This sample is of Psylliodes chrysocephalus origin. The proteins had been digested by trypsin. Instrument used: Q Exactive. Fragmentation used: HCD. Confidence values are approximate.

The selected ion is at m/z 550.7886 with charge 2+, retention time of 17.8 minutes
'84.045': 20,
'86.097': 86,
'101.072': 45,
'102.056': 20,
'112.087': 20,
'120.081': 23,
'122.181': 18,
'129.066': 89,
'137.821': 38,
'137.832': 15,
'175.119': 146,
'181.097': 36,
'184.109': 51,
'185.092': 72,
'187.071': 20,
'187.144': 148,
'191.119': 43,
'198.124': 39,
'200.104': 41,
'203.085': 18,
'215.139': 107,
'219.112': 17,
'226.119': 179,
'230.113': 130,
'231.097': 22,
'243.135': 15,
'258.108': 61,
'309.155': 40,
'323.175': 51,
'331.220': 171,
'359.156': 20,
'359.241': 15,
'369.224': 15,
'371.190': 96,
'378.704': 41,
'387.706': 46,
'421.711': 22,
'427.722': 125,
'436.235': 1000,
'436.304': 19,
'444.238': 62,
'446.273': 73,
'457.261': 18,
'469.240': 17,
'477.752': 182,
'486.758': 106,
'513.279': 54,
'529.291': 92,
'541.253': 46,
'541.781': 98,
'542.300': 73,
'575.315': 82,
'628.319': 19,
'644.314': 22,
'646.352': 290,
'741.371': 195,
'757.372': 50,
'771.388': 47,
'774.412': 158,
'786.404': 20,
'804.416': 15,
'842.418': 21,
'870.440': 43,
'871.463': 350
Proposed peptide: GATPQAESLAR
Estimated confidence: 0.99
Formula: C45H77N15O17
Calculated mass: 1099.5622 Da
Error: +0.4 ppm
Matched intensity: 64%
Cleavages seen: 8 of 10
Fragment matches: 436.235 -> y8^2; 871.463 -> y8; 646.352 -> y6; 477.752 -> y9-H2O^2; 226.119 -> int PQ; 774.412 -> y7; 175.119 -> y1; 230.113 -> b3; 427.722 -> y8-NH3^2; 486.758 -> y9^2; 541.781 -> parent-H2O^2; 129.066 -> b2; 86.097 -> immonium L/I; 575.315 -> y5; 446.273 -> y4; 387.706 -> y7^2; 101.072 -> a2; 200.104 -> int QA; 378.704 -> y7-H2O^2; 309.155 -> b4-H2O; 198.124 -> int PQ-CO; 102.056 -> immonium E; 84.045 -> immonium E-H2O; 112.087 -> immonium R-NH3; 359.241 -> y3